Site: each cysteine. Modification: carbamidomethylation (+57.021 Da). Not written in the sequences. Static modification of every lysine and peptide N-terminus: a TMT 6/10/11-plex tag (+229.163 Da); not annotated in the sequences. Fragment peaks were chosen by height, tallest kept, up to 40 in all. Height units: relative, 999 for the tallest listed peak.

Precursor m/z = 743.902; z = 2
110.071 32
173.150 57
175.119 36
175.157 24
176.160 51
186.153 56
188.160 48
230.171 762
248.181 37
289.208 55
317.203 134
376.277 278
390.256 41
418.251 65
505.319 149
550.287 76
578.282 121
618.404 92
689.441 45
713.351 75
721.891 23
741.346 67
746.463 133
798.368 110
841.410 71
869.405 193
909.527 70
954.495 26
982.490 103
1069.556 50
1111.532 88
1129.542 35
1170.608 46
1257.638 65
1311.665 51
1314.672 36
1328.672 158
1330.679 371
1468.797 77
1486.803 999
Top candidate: STCYGAIEK
Confidence: almost certain
Alternative assignments: -
PTMs: only the fixed ones; Chemical formula: C59[13C]8H109N13[15N]2O20S; Intensity explained: 77%; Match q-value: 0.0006; Protein match: Fibrillin-3 (FBN3, Q75N90); Protein's organism: Homo sapiens; Observed mass: 1485.789 Da
Annotation:
110.071 32 unknown
173.150 57 unknown
175.119 36 unknown
175.157 24 unknown
176.160 51 unknown
186.153 56 unknown
188.160 48 unknown
230.171 762 cleaved tag
248.181 37 unknown
289.208 55 a1
317.203 134 b1
376.277 278 y1
390.256 41 a2
418.251 65 b2
505.319 149 y2
550.287 76 a3
578.282 121 b3
618.404 92 y3
689.441 45 y4
713.351 75 a4
721.891 23 unknown
741.346 67 b4
746.463 133 y5
798.368 110 b5
841.410 71 a6
869.405 193 b6
909.527 70 y6
954.495 26 a7
982.490 103 b7
1069.556 50 y7
1111.532 88 b8
1129.542 35 unknown
1170.608 46 y8
1257.638 65 unknown
1311.665 51 unknown
1314.672 36 unknown
1328.672 158 unknown
1330.679 371 unknown
1468.797 77 unknown
1486.803 999 p

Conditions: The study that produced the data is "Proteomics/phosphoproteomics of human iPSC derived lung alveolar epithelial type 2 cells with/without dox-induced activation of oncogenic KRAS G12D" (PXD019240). Taxonomy: Homo sapiens. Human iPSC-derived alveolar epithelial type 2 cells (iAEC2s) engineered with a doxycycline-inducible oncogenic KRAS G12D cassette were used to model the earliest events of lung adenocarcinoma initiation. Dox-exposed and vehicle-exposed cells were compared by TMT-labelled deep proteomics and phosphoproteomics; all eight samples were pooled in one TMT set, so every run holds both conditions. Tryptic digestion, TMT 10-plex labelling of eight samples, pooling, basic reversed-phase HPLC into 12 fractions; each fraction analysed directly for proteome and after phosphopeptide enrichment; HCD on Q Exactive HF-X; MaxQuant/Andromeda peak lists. Enzyme used for proteolysis: trypsin. The measurements were made on Q Exactive HF-X. Fragment peaks have been charge-reduced to 1+ wherever their charge could be determined.